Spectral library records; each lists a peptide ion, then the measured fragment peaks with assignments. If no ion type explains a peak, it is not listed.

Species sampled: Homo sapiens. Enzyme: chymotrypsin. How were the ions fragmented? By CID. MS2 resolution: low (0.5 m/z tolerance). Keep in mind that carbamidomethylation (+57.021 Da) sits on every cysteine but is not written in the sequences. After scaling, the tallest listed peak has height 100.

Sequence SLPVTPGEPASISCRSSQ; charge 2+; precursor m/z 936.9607
298.24 2 b3
480.26 2 b5-H2O
637.30 6 y5
688.26 9 y13(2+)
724.39 8 y6
739.26 17 y14(2+)
781.42 6 b8
837.19 100 y16(2+)
924.40 3 y8
1092.57 16 y10
1093.54 9 y10 13C
1149.58 3 b12
1150.69 2 b12 13C
1375.67 30 y13
1376.70 28 y13 13C
1476.70 7 y14
1477.75 5 y14 13C
Probability: 99%

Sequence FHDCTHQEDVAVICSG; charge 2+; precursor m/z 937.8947
323.24 26 y3
436.14 35 y4
606.33 12 y6
635.33 16 b10(2+)
705.43 9 y7
720.31 100 b12(2+)
738.52 7 y13(2+)
777.07 60 b13(2+)
798.45 9 b6
900.44 42 b15(2+)
1055.33 11 b8
1269.53 59 b10
1270.35 7 b10 13C
1340.54 37 b11
1439.65 86 b12
1440.56 31 b12 13C
1552.74 78 b13
1553.78 17 b13 13C
Probability: 99%

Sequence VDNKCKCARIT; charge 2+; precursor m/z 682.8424
389.30 5 y3
457.31 2 b4
460.37 7 y4
518.95 8 y8(2+)
566.83 14 b9(2+) or y9-H2O(2+)
575.97 100 y9(2+)
617.30 12 b5
618.39 2 b5 13C
620.39 23 y5
621.34 4 y5 13C
623.48 28 b10(2+)
633.49 10 y10(2+)
674.15 41 precursor-H2O(2+)
745.40 4 b6
748.51 22 y6
749.47 5 y6 13C
908.50 44 y7
909.50 11 y7 13C
976.52 3 b8
1036.60 3 y8
Probability: 99%

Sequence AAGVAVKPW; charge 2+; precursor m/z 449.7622
200.14 7 b3
205.10 7 y1
299.10 48 b4
302.10 11 y2
370.19 29 b5
378.91 9 y7(2+)
430.30 17 y3
440.59 31 precursor-H2O(2+)
469.35 13 b6
529.30 41 y4
530.23 6 y4 13C
597.35 5 b7
600.37 100 y5
601.37 32 y5 13C
694.32 11 b8
756.48 23 y7
757.39 4 y7 13C
Probability: 99%